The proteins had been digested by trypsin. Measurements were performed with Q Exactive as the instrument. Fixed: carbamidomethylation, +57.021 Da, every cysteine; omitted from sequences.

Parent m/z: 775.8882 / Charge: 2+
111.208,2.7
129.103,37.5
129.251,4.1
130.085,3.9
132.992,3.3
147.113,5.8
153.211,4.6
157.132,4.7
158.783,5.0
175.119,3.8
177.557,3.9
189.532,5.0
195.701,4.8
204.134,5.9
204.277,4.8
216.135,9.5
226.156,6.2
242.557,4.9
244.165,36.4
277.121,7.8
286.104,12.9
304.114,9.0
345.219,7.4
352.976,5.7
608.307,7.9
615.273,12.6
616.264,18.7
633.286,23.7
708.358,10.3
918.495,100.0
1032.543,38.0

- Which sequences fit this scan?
  SSESKNPLFESTPK
Confidence: very strong
Other contenders: none found

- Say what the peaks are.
  918.495 y8, 1032.543 y9, 129.103 y1-H2O, 244.165 y2, 633.286 b6, 616.264 b6-NH3, 286.104 b3-H2O, 615.273 b6-H2O, 708.358 y6, 216.135 internal-SK, 304.114 b3, 277.121 internal-FE, 345.219 y3, 226.156 y2-H2O, 147.113 y1, 130.085 y1-NH3

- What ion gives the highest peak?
  m/z 918.495 = y8; the last 8 residues (PLFESTPK), charge 1+.

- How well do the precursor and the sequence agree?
  From the calculated m/z, 775.8885, an error of -0.4 ppm follows.

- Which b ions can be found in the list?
  b3 and b6.